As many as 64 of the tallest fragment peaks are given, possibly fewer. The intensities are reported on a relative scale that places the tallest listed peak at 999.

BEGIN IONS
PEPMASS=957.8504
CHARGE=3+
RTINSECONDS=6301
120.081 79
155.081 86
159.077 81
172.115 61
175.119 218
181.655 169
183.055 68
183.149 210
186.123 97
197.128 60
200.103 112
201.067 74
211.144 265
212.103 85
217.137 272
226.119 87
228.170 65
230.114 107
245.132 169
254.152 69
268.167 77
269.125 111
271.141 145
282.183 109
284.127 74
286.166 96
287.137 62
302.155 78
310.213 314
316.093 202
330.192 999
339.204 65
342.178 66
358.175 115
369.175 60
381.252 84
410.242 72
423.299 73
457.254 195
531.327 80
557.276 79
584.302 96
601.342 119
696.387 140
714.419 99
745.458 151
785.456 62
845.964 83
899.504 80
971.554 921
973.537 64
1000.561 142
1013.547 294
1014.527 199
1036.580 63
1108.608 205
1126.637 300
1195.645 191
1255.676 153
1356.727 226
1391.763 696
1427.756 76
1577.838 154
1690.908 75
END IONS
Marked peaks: 175.119 y1+ +R, 531.327 y5+, 745.458 y7+ +TI, 971.554 y9+ +PE, 1108.608 y10+ +H, 1195.645 y11+ +S, 1391.763 y13+ +PV, 696.387 y13++, 1690.908 y16+ +LGE, 845.964 y16++, 1000.561 y19++ +PLV, 245.132 b2+ +ML, 302.155 b3+ +G, 1577.838 b17+, 1126.637 y23-H2O++, 217.137 a2+, 200.103 int(AAG), 269.125 int(GTQ-H2O), 271.141 int(QAA), 282.183 int(APL), 284.127 int(GEP), 287.137 int(GTQ), 310.213 int(PLV), 358.175 int(GTQA), 381.252 int(APLV), 423.299 int(PLVL)
Match: MLGTQAAGAAPLVLGEPVSHPETIATAIR
Est. probability: 90%
Lower-ranked matches: -
Chemical formula: C126H211N35O39S | Precursor mass error: -1.1 ppm | Backbone bonds with an ion: 12 of 28 | Measured neutral mass: 2870.529 Da | Residues whose order the peaks leave open: M1-L2, T4-A10, P11-V13, L14-E16, P21-E22, T23-I24, A25-I28

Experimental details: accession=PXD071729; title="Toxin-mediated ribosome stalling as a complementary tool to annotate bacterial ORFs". Taxonomy: Mycobacterium tuberculosis H37Rv. The peptides come from proteins digested with trypsin. Instrument of acquisition: Orbitrap Eclipse.